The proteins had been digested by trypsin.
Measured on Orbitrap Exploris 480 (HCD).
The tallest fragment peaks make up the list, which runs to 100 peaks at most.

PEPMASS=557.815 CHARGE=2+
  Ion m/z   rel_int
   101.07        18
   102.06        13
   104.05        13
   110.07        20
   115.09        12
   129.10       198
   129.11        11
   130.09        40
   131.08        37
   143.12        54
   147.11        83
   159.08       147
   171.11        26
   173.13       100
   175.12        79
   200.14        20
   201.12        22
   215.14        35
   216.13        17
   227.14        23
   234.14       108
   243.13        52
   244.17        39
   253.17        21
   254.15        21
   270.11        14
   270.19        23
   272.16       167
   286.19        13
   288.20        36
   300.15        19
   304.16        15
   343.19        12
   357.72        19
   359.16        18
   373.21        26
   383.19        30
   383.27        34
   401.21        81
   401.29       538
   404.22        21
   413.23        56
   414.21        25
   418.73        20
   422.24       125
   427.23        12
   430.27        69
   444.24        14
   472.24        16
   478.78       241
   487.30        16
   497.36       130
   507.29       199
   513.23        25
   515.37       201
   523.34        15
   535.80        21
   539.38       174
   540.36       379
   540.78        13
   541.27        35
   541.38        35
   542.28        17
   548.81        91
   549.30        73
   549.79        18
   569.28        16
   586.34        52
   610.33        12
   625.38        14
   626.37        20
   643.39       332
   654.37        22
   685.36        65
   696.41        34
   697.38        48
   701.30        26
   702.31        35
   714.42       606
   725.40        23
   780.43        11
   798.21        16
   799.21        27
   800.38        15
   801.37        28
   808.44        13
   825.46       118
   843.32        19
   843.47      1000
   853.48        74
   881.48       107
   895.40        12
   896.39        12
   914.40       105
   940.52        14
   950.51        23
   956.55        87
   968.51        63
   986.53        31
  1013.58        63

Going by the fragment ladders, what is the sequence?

The precursor at m/z 557.815 with charge 2+ has a neutral mass of 1113.615 Da.

From a start of water plus a proton (19.018), the y ions read from the C-terminal end:
y1 147.11: +128.09 = K
y2 234.14: +87.03 = S
y4 430.27: +196.13 = perhaps P + V (order unknown)
y6 643.39: +213.12 = perhaps G + R, or N + V (order unknown)
y7 714.42: +71.03 = A
y8 843.47: +129.05 = E
y9 956.55: +113.08 = L/I
y10 1013.58: +57.03 = G
Interval from the last y ion to the full peptide (MH+): 101.04 = T

b ladder, read from the N-terminal end, beginning with a proton (1.007):
b2 159.08: +158.07 = perhaps A + S, or G + T (order unknown)
b3 272.16: +113.08 = L/I
b4 401.21: +129.05 = E
b5 472.24: +71.03 = A
b7 685.36: +213.12 = perhaps G + R, or N + V (order unknown)
b9 881.48: +196.12 = perhaps P + V (order unknown)
b10 968.51: +87.03 = S
Beyond the last b ion, up to the whole peptide (MH+, less water): 128.10 = K

Sequence with mass gaps: TGLEA[gap 213.12][gap 196.12]SK. Each L may be isoleucine.

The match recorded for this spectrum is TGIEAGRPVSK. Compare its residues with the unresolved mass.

GR weighs 213.123, for the gap of 213.12.
PV weighs 196.121, for the gap of 196.12.
Peptide mass: 1113.614 Da (calculated).

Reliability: 99%
Annotated peaks:
mz,ion
843.47,y8
714.42,y7
643.39,y6
478.78,y9 2+
507.29,y10 2+
129.10,y1-H2O
272.16,b3
159.08,b2
422.24,y8 2+
825.46,y8-H2O
234.14,y2
881.48,b9
956.55,y9
147.11,y1
401.21,b4
549.30,prec-NH3 2+
430.27,y4
685.36,b7
1013.58,y10
968.51,b10
143.12,internal GI-CO
243.13,internal IE
130.09,y1-NH3
244.17,a3
131.08,a2
215.14,internal IE-CO
696.41,y7-H2O
383.19,b4-H2O
373.21,a4
171.11,internal GI
414.21,internal EAGR
950.51,b10-H2O
254.15,b3-H2O
626.37,y6-NH3
300.15,internal GIE
357.72,y7 2+
216.13,y2-H2O
472.24,b5
940.52,a10
444.24,a5
625.38,y6-H2O
102.06,imm. E
129.11,imm. R